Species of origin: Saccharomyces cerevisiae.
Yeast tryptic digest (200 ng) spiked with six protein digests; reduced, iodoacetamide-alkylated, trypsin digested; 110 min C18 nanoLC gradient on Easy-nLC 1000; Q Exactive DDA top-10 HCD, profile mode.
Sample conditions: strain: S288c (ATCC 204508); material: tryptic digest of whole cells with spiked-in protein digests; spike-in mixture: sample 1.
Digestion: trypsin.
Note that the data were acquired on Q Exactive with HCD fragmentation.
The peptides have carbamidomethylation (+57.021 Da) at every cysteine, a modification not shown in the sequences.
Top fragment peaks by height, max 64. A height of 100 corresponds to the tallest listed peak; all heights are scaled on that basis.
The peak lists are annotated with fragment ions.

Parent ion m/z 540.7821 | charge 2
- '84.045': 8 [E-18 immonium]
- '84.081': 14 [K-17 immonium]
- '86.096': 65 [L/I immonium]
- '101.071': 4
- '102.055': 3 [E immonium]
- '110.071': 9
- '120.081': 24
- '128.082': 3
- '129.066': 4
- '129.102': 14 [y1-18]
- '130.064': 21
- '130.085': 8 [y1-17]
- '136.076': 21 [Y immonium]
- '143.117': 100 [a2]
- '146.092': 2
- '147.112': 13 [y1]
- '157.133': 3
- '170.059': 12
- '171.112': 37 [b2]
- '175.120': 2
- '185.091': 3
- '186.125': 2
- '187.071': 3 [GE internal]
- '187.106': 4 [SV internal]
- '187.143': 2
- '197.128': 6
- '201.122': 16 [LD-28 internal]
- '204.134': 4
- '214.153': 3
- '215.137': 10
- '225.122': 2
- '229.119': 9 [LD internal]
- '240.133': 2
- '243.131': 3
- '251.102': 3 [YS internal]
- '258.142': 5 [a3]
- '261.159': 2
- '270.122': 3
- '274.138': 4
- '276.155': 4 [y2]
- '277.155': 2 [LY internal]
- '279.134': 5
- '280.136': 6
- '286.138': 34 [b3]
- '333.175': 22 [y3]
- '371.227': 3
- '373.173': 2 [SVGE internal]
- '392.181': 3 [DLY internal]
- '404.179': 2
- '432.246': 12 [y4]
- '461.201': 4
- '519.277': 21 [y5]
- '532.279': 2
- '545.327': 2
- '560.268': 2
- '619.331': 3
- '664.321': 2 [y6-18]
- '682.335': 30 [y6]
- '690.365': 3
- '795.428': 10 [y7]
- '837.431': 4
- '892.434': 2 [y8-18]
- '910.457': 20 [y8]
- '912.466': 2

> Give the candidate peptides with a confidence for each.
- GLDLYSVGEK - near certain, 99%